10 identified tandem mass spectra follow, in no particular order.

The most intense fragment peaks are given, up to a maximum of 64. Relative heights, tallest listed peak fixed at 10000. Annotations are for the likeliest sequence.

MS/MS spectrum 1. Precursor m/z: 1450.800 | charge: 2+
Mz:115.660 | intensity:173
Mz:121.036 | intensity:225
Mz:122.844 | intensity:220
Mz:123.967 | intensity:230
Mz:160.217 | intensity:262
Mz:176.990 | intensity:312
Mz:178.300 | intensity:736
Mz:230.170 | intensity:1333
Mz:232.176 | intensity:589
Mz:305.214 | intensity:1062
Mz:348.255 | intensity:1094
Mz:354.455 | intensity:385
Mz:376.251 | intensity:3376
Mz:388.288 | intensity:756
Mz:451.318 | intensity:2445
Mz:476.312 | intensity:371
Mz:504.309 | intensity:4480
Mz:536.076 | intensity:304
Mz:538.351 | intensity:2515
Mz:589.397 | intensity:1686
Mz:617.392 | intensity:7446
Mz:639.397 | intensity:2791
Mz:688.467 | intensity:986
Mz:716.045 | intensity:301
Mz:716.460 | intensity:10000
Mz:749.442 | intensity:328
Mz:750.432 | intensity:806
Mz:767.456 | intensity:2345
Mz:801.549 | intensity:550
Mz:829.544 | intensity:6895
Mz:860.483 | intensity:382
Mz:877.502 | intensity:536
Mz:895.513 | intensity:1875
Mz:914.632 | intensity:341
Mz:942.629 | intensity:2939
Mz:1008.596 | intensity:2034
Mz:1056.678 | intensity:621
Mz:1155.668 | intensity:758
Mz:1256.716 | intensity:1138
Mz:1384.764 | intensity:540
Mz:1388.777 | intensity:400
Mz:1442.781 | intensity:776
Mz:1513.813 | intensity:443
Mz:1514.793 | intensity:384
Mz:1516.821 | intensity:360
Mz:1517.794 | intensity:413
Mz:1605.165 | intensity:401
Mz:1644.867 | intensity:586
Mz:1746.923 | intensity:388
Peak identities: 451.32 [y1]; 538.35 [y2]; 639.40 [y3]; 767.46 [y4]; 895.51 [y5]; 1008.60 [y6]; 1155.67 [y7]; 1256.72 [y8]; 1384.76 [y9]; 1513.81 [y10]; 376.25 [b1]; 504.31 [b2]; 617.39 [b3]; 716.46 [b4]; 829.54 [b5]; 942.63 [b6]; 1056.68 [b7]; 1516.82 [b11]; 1644.87 [b12]; 749.44 [y4-H2O]; 750.43 [y4-NH3]; 877.50 [y5-H2O]; 348.26 [a1]; 476.31 [a2]; 589.40 [a3]; 688.47 [a4]; 801.55 [a5]; 914.63 [a6]; 305.21 [whole tag]
Putative peptide: (tmtpro)-AQLVIINSDEEQTFLQQTSK(tmtpro) [high, 99%]

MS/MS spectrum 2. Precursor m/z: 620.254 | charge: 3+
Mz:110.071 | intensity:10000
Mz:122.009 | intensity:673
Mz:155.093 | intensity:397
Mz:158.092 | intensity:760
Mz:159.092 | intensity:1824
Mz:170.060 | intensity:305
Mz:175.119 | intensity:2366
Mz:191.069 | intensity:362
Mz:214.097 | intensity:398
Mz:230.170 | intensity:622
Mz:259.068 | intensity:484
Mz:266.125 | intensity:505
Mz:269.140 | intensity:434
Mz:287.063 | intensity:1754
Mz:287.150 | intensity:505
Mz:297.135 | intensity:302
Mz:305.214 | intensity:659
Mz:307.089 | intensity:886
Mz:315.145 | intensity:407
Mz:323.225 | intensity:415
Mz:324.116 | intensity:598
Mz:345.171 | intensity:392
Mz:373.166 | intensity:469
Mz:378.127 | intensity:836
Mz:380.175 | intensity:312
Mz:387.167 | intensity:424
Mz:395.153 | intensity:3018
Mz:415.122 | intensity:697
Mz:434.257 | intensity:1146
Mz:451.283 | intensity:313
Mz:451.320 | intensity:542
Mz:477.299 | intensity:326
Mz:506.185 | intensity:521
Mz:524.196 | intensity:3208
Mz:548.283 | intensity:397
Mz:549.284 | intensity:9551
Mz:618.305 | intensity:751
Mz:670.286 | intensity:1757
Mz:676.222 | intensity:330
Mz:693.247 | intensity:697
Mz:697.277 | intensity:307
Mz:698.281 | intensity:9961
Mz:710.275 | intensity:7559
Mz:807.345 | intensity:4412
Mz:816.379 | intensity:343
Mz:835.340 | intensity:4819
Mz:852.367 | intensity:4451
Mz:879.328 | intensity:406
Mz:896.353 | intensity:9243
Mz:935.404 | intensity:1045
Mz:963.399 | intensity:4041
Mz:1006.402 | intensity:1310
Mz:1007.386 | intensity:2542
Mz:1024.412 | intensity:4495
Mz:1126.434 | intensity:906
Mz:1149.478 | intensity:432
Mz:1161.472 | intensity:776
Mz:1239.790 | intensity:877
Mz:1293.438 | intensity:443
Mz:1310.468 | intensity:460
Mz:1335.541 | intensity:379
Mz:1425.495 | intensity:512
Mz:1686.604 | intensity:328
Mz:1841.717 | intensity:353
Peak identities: 175.12 [y1]; 324.12 [y2]; 395.15 [y3]; 524.20 [y4]; 710.28 [y5]; 896.35 [y6]; 1024.41 [y7]; 1161.47 [y8]; 1310.47 [y9]; 1425.50 [y10]; 434.26 [b1]; 549.28 [b2]; 698.28 [b3]; 835.34 [b4]; 963.40 [b5]; 1149.48 [b6]; 158.09 [y1-NH3]; 307.09 [y2-NH3]; 378.13 [y3-NH3]; 506.19 [y4-H2O]; 693.25 [y5-NH3]; 879.33 [y6-NH3]; 1006.40 [y7-H2O]; 1007.39 [y7-NH3]; 1293.44 [y9-NH3]; 670.29 [a3]; 807.35 [a4]; 935.40 [a5]; 259.07 [C[+45.9877]H-CO internal]; 266.13 [HQ internal]; 287.06 [C[+45.9877]H internal]; 287.15 [QW-CO internal]; 315.15 [QW internal]; 345.17 [WW-CO internal]; 373.17 [WW internal]; 387.17 [WEA internal]; 415.12 [C[+45.9877]HQ internal]; 110.07 [immonium H]; 159.09 [immonium W]; 305.21 [whole tag]
Putative peptide: [+304.2071]-EDC[+45.9877]HQWWEAC[+45.9877]R [fairly high, 90%]

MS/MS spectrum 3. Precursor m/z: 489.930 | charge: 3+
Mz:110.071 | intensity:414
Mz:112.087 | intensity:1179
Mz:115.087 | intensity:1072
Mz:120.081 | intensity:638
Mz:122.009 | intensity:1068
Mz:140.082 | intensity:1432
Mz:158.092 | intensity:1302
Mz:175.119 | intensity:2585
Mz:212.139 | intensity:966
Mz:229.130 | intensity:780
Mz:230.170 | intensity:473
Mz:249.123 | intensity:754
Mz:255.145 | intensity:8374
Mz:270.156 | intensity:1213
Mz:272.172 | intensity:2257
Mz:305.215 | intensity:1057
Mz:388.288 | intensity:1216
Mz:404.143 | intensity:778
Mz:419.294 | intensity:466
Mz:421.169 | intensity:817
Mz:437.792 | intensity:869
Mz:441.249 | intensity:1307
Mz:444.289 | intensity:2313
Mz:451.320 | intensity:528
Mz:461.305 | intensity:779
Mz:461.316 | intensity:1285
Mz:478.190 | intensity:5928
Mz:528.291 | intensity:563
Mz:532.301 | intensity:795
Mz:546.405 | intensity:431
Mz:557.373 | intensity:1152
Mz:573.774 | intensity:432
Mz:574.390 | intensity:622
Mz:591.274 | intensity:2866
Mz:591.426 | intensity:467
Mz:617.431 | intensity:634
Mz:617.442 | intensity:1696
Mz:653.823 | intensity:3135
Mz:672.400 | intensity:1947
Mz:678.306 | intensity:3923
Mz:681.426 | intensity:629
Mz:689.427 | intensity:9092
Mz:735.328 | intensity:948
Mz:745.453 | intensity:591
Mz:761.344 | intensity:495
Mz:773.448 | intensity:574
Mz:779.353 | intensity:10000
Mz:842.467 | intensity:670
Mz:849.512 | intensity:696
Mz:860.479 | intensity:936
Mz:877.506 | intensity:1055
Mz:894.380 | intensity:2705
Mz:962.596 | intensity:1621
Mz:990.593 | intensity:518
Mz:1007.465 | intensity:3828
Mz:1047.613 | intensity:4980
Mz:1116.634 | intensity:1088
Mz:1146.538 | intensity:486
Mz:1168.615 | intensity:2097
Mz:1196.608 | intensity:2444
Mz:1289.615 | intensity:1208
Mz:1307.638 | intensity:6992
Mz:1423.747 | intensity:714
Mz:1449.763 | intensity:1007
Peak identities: 175.12 [y1]; 272.17 [y2]; 421.17 [y3]; 478.19 [y4]; 591.27 [y5]; 678.31 [y6]; 779.35 [y7]; 894.38 [y8]; 1007.47 [y9]; 461.32 [b1]; 689.43 [b3]; 877.51 [b5]; 990.59 [b6]; 1047.61 [b7]; 1196.61 [b8]; 158.09 [y1-NH3]; 255.15 [y2-NH3]; 404.14 [y3-NH3]; 761.34 [y7-H2O]; 557.37 [b2-NH3]; 672.40 [b3-NH3]; 773.45 [b4-NH3]; 860.48 [b5-NH3]; 546.41 [a2]; 849.51 [a5]; 962.60 [a6]; 1168.62 [a8]; 112.09 [immonium R-NH3]; 305.22 [whole tag]
Putative peptide: [+304.2071]-RLDTSLGC[+45.9877]PR [fairly high, 90%]

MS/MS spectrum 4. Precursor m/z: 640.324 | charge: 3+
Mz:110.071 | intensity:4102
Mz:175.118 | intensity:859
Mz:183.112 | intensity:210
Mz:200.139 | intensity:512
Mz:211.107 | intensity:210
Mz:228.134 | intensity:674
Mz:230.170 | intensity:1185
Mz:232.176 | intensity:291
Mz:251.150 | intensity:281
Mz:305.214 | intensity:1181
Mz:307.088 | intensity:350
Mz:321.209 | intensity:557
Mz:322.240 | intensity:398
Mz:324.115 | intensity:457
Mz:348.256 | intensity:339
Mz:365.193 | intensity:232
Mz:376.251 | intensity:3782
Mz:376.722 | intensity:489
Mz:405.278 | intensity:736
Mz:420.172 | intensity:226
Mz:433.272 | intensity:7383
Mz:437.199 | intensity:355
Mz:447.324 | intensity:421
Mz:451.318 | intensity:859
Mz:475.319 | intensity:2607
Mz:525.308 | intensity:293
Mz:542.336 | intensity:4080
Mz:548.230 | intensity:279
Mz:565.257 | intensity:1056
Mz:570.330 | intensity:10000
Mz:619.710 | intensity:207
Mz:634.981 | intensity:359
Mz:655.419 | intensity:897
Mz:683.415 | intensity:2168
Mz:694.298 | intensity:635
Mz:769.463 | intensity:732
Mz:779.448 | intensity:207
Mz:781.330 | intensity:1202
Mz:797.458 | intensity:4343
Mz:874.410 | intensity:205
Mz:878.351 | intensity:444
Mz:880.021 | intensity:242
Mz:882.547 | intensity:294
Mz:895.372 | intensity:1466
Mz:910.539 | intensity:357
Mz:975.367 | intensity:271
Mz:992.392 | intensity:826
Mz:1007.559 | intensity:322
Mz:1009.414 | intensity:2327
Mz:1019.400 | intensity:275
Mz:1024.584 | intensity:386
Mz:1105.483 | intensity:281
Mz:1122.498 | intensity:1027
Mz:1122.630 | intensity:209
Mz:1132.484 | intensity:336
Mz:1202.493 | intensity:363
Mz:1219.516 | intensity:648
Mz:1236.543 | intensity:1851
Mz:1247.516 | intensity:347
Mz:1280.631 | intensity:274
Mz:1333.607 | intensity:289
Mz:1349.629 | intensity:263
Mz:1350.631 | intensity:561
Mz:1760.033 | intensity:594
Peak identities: 175.12 [y1]; 324.12 [y2]; 437.20 [y3]; 565.26 [y4]; 694.30 [y5]; 781.33 [y6]; 895.37 [y7]; 1009.41 [y8]; 1122.50 [y9]; 1236.54 [y10]; 1349.63 [y11]; 433.27 [b1]; 570.33 [b2]; 683.42 [b3]; 797.46 [b4]; 910.54 [b5]; 1024.58 [b6]; 307.09 [y2-NH3]; 420.17 [y3-NH3]; 548.23 [y4-NH3]; 878.35 [y7-NH3]; 992.39 [y8-NH3]; 1105.48 [y9-NH3]; 1219.52 [y10-NH3]; 779.45 [b4-H2O]; 1007.56 [b6-NH3]; 405.28 [a1]; 542.34 [a2]; 655.42 [a3]; 769.46 [a4]; 882.55 [a5]; 200.14 [LN-CO internal]; 228.13 [LN internal]; 251.15 [HL internal]; 365.19 [HLN internal]; 110.07 [immonium H]; 305.21 [whole tag]
Putative peptide: [+304.2071]-QHLNLNNSEQLC[+45.9877]R [fairly high, 90%]

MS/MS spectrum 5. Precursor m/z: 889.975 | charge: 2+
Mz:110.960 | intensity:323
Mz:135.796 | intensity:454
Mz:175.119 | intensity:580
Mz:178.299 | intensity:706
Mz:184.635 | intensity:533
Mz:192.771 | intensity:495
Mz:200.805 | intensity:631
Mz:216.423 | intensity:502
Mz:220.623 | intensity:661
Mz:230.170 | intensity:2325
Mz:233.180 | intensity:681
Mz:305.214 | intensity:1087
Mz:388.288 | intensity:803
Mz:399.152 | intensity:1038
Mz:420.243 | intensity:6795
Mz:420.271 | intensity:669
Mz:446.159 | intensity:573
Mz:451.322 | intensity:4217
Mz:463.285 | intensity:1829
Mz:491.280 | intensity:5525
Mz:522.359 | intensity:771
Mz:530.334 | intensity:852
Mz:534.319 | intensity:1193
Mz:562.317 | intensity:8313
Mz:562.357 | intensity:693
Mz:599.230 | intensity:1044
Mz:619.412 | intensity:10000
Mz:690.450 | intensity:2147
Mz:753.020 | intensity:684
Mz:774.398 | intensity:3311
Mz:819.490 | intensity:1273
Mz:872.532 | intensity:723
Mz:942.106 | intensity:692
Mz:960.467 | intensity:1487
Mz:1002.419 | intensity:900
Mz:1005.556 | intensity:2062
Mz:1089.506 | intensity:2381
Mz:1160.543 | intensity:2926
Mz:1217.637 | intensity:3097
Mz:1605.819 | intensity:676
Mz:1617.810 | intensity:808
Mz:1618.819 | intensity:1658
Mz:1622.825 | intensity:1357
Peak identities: 451.32 [y1]; 522.36 [y2]; 619.41 [y3]; 690.45 [y4]; 819.49 [y5]; 1005.56 [y7]; 1217.64 [y9]; 420.24 [b1]; 491.28 [b2]; 562.32 [b3]; 774.40 [b5]; 960.47 [b7]; 1089.51 [b8]; 1160.54 [b9]; 463.29 [a2]; 534.32 [a3]; 399.15 [PDGE internal]; 599.23 [PDGEEA internal]; 305.21 [whole tag]
Putative peptide: (tmtpro)-DAAPDGEEAPAK(tmtpro) [high, 99%]

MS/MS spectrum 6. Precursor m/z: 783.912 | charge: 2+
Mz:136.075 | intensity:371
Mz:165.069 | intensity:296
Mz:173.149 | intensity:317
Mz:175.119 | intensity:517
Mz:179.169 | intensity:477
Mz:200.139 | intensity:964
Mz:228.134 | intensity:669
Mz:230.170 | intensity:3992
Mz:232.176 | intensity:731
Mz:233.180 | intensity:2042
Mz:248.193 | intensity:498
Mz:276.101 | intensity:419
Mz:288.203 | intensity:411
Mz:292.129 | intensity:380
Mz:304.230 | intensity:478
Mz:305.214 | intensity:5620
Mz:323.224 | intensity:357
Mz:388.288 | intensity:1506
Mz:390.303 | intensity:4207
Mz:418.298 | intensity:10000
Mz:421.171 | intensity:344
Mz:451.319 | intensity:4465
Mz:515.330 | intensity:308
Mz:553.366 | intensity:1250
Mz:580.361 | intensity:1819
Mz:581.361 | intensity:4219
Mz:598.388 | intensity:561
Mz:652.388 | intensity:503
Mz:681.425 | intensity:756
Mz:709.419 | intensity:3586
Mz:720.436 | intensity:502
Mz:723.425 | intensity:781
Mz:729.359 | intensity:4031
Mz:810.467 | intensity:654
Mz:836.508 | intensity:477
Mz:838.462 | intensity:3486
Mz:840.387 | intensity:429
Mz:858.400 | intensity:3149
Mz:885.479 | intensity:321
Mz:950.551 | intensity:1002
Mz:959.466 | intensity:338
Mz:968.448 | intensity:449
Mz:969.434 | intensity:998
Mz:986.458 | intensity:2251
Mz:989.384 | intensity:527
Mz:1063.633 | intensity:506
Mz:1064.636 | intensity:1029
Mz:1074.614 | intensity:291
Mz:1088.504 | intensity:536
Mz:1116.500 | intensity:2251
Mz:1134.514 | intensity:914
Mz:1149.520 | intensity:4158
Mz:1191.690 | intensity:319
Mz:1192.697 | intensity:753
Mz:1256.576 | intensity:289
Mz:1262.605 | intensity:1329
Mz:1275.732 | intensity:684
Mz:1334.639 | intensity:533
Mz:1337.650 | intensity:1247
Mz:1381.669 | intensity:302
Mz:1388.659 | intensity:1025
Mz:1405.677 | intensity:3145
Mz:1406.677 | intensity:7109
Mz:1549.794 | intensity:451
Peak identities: 451.32 [y1]; 580.36 [y2]; 729.36 [y3]; 858.40 [y4]; 986.46 [y5]; 1149.52 [y6]; 418.30 [b1]; 581.36 [b2]; 709.42 [b3]; 838.46 [b4]; 1116.50 [b6]; 840.39 [y4-H2O]; 968.45 [y5-H2O]; 390.30 [a1]; 553.37 [a2]; 681.43 [a3]; 810.47 [a4]; 1088.50 [a6]; 292.13 [YQ internal]; 421.17 [YQE internal]; 136.08 [immonium Y]; 305.21 [whole tag]
Putative peptide: [+304.2071]-LYQEC[+45.9877]EK[+304.2071] [fairly high, 90%]

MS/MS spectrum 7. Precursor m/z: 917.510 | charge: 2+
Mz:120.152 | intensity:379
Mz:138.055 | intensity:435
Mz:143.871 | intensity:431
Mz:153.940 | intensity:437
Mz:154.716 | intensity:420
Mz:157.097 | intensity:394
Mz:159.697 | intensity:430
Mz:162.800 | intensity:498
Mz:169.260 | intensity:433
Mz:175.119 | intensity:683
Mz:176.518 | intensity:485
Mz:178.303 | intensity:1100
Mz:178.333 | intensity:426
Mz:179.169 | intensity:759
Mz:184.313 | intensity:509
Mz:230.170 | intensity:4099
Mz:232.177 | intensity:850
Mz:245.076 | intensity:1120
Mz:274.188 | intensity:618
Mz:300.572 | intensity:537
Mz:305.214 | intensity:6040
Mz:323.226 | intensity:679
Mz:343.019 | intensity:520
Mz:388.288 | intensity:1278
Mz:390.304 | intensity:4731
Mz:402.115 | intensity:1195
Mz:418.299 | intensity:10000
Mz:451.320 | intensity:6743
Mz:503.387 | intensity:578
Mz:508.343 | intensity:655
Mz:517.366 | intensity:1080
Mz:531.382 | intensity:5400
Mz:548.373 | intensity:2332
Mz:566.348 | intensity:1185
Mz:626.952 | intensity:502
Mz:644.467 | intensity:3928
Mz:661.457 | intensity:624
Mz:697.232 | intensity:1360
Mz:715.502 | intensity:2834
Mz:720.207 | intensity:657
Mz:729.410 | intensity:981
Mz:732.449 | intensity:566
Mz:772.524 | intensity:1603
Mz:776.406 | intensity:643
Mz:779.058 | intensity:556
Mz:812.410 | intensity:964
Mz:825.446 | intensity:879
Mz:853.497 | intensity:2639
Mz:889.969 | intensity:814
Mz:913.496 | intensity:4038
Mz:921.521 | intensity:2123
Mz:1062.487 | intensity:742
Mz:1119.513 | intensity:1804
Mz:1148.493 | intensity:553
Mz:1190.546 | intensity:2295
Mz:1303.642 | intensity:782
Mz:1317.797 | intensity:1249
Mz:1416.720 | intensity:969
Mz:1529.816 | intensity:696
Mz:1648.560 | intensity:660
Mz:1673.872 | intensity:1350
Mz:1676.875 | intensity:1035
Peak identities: 451.32 [y1]; 566.35 [y2]; 729.41 [y3]; 913.50 [y5]; 1062.49 [y6]; 1119.51 [y7]; 1190.55 [y8]; 1303.64 [y9]; 1416.72 [y10]; 418.30 [b1]; 531.38 [b2]; 644.47 [b3]; 715.50 [b4]; 772.52 [b5]; 921.52 [b6]; 390.30 [a1]; 503.39 [a2]; 305.21 [whole tag]
Putative peptide: [+304.2071]-ILLAGC[+45.9877]PSYDK[+304.2071] [fairly high, 90%]

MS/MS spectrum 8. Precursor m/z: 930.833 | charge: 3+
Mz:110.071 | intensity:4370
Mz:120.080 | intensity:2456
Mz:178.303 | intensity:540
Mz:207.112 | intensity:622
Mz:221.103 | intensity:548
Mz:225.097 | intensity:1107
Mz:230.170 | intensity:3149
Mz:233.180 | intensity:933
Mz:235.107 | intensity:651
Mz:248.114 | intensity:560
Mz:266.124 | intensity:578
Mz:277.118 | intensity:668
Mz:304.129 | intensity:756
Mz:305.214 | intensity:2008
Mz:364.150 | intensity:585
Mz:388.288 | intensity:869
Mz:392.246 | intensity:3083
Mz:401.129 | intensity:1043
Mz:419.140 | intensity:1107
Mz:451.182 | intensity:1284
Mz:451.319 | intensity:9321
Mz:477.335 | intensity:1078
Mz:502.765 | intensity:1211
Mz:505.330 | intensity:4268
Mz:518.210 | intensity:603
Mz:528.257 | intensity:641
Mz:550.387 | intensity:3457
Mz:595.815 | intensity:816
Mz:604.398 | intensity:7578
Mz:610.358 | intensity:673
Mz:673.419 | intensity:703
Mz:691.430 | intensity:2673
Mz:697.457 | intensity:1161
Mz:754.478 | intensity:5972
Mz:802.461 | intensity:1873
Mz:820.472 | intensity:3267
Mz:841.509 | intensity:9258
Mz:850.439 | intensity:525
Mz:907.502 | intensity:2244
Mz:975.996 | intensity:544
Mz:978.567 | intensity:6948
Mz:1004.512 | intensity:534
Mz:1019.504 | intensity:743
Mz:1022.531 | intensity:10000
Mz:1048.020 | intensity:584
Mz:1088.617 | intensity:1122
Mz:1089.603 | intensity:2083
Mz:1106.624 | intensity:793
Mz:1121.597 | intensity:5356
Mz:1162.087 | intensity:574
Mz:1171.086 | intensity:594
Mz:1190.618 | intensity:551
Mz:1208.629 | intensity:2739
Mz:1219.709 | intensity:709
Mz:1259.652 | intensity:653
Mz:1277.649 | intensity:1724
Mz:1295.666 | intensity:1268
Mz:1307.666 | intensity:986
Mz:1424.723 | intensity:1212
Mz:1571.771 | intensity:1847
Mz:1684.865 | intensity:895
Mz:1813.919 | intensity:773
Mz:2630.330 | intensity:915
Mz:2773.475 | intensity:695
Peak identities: 451.32 [y1]; 550.39 [y2]; 697.46 [y3]; 754.48 [y4]; 841.51 [y5]; 978.57 [y6]; 1106.62 [y7]; 1219.71 [y8]; 610.36 [y8++]; 392.25 [b1]; 505.33 [b2]; 604.40 [b3]; 691.43 [b4]; 820.47 [b5]; 907.50 [b6]; 1022.53 [b7]; 1121.60 [b8]; 1208.63 [b9]; 1295.67 [b10]; 1571.77 [b12]; 1684.87 [b13]; 1088.62 [y7-H2O]; 1089.60 [y7-NH3]; 673.42 [b4-H2O]; 802.46 [b5-H2O]; 1004.51 [b7-H2O]; 1190.62 [b9-H2O]; 1277.65 [b10-H2O]; 1424.72 [b11-H2O]; 477.34 [a2]; 207.11 [SF-CO internal]; 225.10 [HS internal]; 235.11 [SF internal]; 266.12 [QH internal]; 277.12 [FE internal]; 364.15 [SFE internal]; 419.14 [SESD internal]; 451.18 [SSFE internal]; 110.07 [immonium H]; 120.08 [immonium F]; 305.21 [whole tag]
Putative peptide: (tmtpro)-SIVSESDVSSFEIQHSGFVK(tmtpro) [high, 99%]

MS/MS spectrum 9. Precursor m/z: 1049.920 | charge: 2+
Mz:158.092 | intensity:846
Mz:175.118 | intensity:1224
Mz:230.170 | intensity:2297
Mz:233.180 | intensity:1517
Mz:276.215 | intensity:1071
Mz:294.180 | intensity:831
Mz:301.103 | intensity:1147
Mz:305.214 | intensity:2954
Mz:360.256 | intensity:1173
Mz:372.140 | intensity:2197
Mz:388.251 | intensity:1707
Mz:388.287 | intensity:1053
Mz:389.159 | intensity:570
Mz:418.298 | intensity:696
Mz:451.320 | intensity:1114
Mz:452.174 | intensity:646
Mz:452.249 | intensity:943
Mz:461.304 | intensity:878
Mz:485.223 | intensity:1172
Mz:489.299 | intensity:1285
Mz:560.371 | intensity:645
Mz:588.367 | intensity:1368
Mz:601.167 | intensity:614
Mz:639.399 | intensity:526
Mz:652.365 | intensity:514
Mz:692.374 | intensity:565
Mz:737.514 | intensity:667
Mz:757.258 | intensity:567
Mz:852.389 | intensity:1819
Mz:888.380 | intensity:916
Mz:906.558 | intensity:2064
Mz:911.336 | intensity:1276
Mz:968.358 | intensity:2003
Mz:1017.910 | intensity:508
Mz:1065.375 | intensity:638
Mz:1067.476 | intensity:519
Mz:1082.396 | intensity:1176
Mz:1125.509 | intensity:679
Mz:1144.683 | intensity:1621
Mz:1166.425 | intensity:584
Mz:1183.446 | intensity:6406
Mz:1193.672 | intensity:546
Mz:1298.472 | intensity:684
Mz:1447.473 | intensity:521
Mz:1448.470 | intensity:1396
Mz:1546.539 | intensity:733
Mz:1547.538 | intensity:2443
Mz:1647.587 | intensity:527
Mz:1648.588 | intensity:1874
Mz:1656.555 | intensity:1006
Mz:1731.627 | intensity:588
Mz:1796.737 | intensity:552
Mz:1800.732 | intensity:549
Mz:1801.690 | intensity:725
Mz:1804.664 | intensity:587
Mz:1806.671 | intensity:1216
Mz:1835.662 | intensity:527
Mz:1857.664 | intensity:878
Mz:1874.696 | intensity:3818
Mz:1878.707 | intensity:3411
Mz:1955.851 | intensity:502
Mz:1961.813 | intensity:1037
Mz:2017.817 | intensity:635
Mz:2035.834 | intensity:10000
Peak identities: 175.12 [y1]; 452.17 [y3]; 601.17 [y4]; 757.26 [y6]; 911.34 [y8]; 968.36 [y9]; 1082.40 [y10]; 1183.45 [y11]; 1298.47 [y12]; 1447.47 [y13]; 1546.54 [y14]; 1647.59 [y15]; 452.25 [b1]; 652.37 [b3]; 158.09 [y1-NH3]; 1065.38 [y10-NH3]; 1166.43 [y11-NH3]; 489.30 [b2-CH4SO]; 588.37 [b3-CH4SO]; 852.39 [b5-CH4SO]; 1067.48 [b7-CH4SO]; 305.21 [whole tag]
Putative peptide: [+304.2071]-M[+15.9949]TVC[+45.9877]DTNGPGGVC[+45.9877]QC[+45.9877]R [fairly high, 90%]

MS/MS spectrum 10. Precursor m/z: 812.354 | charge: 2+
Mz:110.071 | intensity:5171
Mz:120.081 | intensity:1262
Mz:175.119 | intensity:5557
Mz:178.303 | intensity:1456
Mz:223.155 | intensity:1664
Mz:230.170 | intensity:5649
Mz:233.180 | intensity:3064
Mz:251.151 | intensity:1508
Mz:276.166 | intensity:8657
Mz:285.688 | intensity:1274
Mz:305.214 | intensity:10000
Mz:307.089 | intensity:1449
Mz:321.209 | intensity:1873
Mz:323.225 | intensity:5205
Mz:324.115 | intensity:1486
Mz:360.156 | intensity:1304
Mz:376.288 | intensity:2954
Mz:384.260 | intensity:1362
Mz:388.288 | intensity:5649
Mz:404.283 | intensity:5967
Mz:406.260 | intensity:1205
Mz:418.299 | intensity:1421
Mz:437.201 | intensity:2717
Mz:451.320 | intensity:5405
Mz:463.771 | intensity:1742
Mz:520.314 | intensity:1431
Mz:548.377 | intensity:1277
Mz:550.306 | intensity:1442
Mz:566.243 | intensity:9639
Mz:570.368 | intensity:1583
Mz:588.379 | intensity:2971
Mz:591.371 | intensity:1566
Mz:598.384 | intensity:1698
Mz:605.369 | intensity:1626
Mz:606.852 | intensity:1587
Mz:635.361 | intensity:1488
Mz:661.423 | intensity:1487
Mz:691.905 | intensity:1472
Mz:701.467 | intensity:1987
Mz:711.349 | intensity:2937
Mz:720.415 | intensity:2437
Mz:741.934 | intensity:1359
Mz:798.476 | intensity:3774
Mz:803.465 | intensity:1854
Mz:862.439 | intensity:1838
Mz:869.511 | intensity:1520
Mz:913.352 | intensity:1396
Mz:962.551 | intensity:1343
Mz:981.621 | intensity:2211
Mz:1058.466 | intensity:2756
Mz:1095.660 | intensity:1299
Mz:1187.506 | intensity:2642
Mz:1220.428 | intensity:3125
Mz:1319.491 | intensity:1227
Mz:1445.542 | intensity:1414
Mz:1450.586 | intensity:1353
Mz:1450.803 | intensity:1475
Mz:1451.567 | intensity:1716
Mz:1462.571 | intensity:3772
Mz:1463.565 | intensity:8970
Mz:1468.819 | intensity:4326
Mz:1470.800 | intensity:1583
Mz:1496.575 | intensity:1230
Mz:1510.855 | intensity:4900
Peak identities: 175.12 [y1]; 324.12 [y2]; 437.20 [y3]; 566.24 [y4]; 913.35 [y7]; 1220.43 [y10]; 404.28 [b1]; 711.35 [b4]; 1058.47 [b7]; 1187.51 [b8]; 307.09 [y2-NH3]; 376.29 [a1]; 305.21 [whole tag]
Putative peptide: [+304.2071]-VSC[+45.9877]AMTDEIC[+45.9877]R [fairly high, 90%]

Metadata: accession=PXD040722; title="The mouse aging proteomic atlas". The sample was prepared from Mus musculus. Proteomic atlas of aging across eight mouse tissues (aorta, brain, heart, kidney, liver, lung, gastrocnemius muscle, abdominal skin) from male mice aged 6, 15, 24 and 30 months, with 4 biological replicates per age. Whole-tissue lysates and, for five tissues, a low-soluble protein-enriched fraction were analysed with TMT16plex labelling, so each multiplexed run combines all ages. The proteins were cleaved with trypsin. Acquisition was done on Orbitrap Fusion Lumos.